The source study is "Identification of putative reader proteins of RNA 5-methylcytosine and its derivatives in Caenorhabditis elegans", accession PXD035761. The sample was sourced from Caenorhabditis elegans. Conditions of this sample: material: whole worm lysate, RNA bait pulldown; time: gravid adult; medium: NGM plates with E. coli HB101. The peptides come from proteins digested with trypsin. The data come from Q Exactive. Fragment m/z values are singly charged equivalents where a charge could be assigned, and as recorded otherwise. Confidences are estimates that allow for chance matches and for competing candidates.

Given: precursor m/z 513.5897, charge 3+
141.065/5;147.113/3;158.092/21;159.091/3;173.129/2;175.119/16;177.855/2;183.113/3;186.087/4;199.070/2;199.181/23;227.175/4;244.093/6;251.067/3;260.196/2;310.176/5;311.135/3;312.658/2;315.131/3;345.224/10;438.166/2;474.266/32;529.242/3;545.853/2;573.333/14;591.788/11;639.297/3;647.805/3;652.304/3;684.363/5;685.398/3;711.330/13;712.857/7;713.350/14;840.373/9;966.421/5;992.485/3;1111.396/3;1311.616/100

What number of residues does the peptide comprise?
Length: 14 residues.

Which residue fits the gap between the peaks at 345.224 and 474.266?
Subtraction gives 129.042, which matches the residue mass of glutamate (E) (129.043).

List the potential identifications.
GQHDTLADQVEGLR
Confidence in the match: 0.99

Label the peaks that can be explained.
a2: 158.09
y1: 175.12
b2: 186.09
int ADQ: 315.13
y3: 345.22
y4: 474.27
y5: 573.33
b6: 652.30
y6-NH3: 684.36
b9: 966.42

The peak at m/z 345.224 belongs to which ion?
The annotation at m/z 345.224 is y3, which stands for the last 3 residues (GLR), charge 1+.

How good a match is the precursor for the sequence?
m/z calculated: 513.5901. Resulting error: -0.8 ppm.

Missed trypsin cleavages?
There are none.

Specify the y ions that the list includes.
y1, y3, y4 and y5.